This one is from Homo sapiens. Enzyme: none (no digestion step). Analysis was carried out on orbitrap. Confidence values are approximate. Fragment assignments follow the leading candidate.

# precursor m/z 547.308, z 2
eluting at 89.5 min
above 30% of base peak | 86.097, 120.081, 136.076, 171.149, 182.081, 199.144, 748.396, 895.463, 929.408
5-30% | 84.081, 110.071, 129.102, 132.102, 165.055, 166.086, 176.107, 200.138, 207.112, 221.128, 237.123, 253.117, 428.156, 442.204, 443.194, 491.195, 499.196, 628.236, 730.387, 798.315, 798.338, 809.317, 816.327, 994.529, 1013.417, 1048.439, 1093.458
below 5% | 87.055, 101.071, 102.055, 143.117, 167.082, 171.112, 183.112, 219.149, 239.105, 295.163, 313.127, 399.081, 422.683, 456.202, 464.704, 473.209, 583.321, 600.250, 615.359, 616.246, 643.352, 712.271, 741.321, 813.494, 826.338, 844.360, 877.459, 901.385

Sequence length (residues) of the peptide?
It has 9 residues.

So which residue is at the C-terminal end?
That is phenylalanine (F).

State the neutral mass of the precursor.
The calculation (m/z − 1.00728) × 2 returns 1092.601 Da.

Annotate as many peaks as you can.
86.10: immonium L/I, 102.06: immonium E, 120.08: immonium F, 166.09: y1, 171.15: a2, 199.14: b2, 253.12: y2, 583.32: int(PREIS), 730.39: y6-H2O, 748.40: y6, 877.46: y7-H2O, 895.46: y7, 994.53: y8

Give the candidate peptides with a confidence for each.
1. VVFPREISF (confidence 95%)

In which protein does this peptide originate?
Neural cell adhesion molecule L1-like protein (CHL1, O00533), residues 380 to 388.

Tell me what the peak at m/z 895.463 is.
m/z: 895.463 | Ion: y7 | Description: the last 7 residues (FPREISF), charge 1+

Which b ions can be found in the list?
b2.

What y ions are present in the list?
y1, y2, y6, y7 and y8.